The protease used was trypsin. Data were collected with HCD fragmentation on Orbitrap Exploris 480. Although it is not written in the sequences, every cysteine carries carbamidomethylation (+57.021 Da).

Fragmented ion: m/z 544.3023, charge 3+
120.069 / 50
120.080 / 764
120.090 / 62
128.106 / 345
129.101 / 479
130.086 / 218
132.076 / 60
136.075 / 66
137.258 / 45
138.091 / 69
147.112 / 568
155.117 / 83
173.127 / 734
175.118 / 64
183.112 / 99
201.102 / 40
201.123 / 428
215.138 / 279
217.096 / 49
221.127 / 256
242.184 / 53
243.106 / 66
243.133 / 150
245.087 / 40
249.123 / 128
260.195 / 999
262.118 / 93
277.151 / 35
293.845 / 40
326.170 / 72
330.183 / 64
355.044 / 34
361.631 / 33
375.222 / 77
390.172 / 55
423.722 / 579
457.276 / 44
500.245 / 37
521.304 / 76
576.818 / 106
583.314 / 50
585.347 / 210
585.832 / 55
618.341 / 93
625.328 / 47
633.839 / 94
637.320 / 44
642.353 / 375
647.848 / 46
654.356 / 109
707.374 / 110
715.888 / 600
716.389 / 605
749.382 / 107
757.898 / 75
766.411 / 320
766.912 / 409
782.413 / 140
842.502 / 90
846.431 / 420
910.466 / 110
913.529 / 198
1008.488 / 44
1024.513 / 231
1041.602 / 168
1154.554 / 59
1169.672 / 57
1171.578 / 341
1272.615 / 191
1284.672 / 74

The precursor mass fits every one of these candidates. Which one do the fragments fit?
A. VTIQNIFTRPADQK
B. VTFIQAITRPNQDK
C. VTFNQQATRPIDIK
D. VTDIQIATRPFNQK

Option C: VTFNQQATRPIDIK. The matched b and y ions number 6 for A, 5 for B, 11 for C and 5 for D.

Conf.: firm, 99%
Labelled peaks:
F immonium 120.08
y1-H2O 129.10
y1-NH3 130.09
y1 147.11
a2 173.13
b2-H2O 183.11
b2 201.12
internal TF-CO 221.13
y2-H2O 242.18
internal NQ 243.11
internal TF 249.12
y2 260.20
internal FN 262.12
internal PID 326.17
b3-H2O 330.18
y3 375.22
internal FNQ 390.17
y8++ 457.28
y9++ 521.30
y10-NH3++ 576.82
y11-NH3++ 633.84
y11++ 642.35
y12-NH3++ 707.37
y12++ 715.89
y12++ isotope 716.39
y13-NH3++ 757.90
y13++ 766.41
y13++ isotope 766.91
y7 842.50
y9 1041.60